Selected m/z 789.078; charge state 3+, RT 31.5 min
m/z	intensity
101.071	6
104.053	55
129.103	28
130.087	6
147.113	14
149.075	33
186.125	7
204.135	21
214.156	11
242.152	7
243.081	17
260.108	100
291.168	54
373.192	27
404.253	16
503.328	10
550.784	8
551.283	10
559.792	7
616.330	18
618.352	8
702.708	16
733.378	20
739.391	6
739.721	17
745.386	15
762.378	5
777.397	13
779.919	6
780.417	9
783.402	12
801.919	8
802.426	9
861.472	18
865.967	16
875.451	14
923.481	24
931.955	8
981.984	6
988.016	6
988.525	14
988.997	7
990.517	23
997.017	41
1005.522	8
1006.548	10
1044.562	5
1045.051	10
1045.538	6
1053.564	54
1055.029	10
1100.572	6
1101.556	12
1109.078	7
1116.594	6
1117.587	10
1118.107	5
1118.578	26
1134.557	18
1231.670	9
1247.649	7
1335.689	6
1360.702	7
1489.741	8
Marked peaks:
147.113 → y1
204.135 → y2
291.168 → y3
404.253 → y4
618.352 → y6
733.378 → y7
861.472 → y8
990.517 → y9
1118.578 → y10
559.792 → y10^2+
1231.670 → y11
616.330 → y11^2+
1360.702 → y12
1489.741 → y13
801.919 → y14^2+
865.967 → y15^2+
923.481 → y16^2+
997.017 → y17^2+
1053.564 → y18^2+
702.708 → y18^3+
1117.587 → y19^2+
260.108 → b2
373.192 → b3
1005.522 → b8
1134.557 → b9
1247.649 → b10
931.955 → b15^2+
129.103 → y1-H2O
130.087 → y1-NH3
186.125 → y2-H2O
1100.572 → y10-H2O
1101.556 → y10-NH3
550.784 → y10-H2O^2+
551.283 → y10-NH3^2+
988.016 → y17-H2O^2+
1044.562 → y18-H2O^2+
1045.051 → y18-NH3^2+
1109.078 → y19-NH3^2+
243.081 → b2-NH3
783.402 → precursor-NH3^3+
214.156 → QL-CO internal
242.152 → QL internal
101.071 → immonium Q
104.053 → immonium M
802.426 → y14^2+ iso1
988.525 → y17-H2O^2+ iso1
Putative peptide: MQLFDKLEEIQEKDDVISGK
Estimated confidence: 99%
Alternative assignments: none
Modifications: none
Formula: C103H169N25O36S
Backbone bonds with an ion: 19 of 19
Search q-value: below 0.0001

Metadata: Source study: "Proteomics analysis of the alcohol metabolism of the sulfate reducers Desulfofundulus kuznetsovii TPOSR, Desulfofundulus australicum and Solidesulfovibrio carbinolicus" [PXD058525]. Sample details: material: cells; genotype: wild type; treatment: electron donor: ethanol; dose: 20 mM; medium: sulfate basal medium with cobalt and vitamin B12; time: mid-exponential phase. Protein cleavage by trypsin. Acquisition details: instrument Orbitrap Exploris 480, fragmentation HCD.